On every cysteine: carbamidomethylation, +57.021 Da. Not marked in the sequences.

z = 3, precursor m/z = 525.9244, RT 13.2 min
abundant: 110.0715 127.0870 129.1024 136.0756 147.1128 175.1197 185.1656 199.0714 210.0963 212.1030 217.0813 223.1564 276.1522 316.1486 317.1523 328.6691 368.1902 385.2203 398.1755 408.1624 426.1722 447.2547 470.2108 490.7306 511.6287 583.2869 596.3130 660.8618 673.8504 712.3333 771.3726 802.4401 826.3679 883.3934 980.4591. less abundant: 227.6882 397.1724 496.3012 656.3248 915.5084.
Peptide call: KQQPNPGNELCYK (0.99)
Modifications: only the fixed ones
Molecular formula: C67H106N20O22S
Calculated mass: 1574.7511 Da
Error: +0.2 ppm
Explained intensity: 42%
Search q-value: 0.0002
From protein: Tubulin--tyrosine ligase-like protein 12 (TTLL12, Q14166)
Location: 88-100
Fragment assignments: 147.1128 (y1), 470.2108 (y3), 583.2869 (y4), 712.3333 (y5), 826.3679 (y6), 883.3934 (y7), 980.4591 (y8), 490.7306 (y8(2+)), 385.2203 (b3), 596.3130 (b5), 129.1024 (y1-H2O), 368.1902 (b3-NH3), 136.0756 (imm. Y)

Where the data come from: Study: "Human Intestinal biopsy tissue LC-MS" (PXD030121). The sample was prepared from Homo sapiens. Sample conditions: material: colon biopsy tissue; clinical group: severe ulcerative colitis; treatment: none (no infliximab history). The peptides come from proteins digested with trypsin. Run on Orbitrap Exploris 480, fragmented with HCD.